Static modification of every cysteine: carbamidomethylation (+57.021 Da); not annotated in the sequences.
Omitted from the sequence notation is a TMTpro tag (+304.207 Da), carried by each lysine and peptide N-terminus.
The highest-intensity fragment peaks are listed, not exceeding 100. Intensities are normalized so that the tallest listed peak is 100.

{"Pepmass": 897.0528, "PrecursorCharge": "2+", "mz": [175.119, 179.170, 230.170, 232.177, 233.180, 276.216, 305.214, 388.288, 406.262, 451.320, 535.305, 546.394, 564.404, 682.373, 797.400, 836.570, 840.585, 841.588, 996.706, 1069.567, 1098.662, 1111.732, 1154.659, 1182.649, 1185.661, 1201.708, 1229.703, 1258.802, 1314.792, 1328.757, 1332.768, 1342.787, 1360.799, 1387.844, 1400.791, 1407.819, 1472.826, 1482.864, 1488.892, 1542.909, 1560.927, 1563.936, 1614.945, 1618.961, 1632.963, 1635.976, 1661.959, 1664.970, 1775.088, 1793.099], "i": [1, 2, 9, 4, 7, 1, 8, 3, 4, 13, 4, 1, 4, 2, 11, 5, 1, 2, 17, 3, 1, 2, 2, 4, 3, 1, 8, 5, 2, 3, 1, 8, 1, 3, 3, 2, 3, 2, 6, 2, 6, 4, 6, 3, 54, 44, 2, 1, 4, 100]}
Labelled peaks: 305.214 is whole tag; 406.262 is b1; 451.320 is y1; 535.305 is b2; 546.394 is y2-H2O; 564.404 is y2; 682.373 is b3; 797.400 is b4; 996.706 is y3; 1111.732 is y4; 1201.708 is a5; 1229.703 is b5; 1258.802 is y5; 1314.792 is a6; 1342.787 is b6; 1387.844 is y6; 1793.099 is prec
ID: TEFDKLK
Confidence in the match: 99%
Formula: C64[13C]21H140N12[15N]6O22 | Theoretical neutral mass: 1792.0916 Da | Share of listed intensity explained: 50% | Bonds covered: 6 of 6 | Source protein: Isocitrate dehydrogenase [NADP] (IDH2, A0A9F2R1W4) | Residues: 224-230 | Protein's organism: Python bivittatus

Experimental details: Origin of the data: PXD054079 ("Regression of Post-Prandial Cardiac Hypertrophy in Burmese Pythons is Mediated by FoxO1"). This sample is of Python bivittatus origin. Experimental condition: material: heart ventricle tissue; mixed: pooled feeding timepoints (TMT multiplex). The protease used was trypsin. Mass spectrometer used: Q Exactive HF-X. Fragments with a clear isotope pattern were recalculated as singly charged ions.